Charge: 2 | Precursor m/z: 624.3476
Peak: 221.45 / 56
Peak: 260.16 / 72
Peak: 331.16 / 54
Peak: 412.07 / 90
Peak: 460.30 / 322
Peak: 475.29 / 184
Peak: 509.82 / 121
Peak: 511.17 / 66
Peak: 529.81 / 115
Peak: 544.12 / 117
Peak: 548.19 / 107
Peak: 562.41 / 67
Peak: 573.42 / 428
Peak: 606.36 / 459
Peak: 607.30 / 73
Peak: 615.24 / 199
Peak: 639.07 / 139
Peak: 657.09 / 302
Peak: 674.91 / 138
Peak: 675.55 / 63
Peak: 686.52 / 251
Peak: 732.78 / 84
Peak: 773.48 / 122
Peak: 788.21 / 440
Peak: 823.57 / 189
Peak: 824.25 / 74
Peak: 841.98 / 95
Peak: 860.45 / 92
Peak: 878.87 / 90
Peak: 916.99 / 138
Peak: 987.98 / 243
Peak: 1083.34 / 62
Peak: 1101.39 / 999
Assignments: y2+ at 260.16; y3+ at 331.16; y4+ at 460.30; b4+ at 475.29; b5-H2O+ at 544.12; b5+ at 562.41; y5+ at 573.42; parent-H2O++ at 615.24; b6+ at 675.55; y6+ at 686.52; y7+ at 773.48; b7+ at 788.21; y8+ at 860.45; b10-H2O+ at 1083.34; b10+ at 1101.39
Top candidate: [Gln->pyro-Glu]-QLYSSIIEALK - 0.99
Monoisotopic mass: 1246.6809 Da | Precursor mass error: -0.2 ppm | Explained intensity: 57% | Source protein: Transcription elongation factor spt6 (OsJ_19048, B9FKX6) | Organism: Oryza sativa | Precursor neutral mass: 1246.681 Da | Order not fixed by the main ion series: Q1-Y3

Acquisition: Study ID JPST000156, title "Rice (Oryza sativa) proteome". Organism(s): Oryza sativa. The sample: material: undifferentiated cultured cells; extract: tryptic digest. Digestion enzyme: trypsin. Spectra were acquired on LTQ Orbitrap. MS2 resolution: low (0.5 m/z tolerance).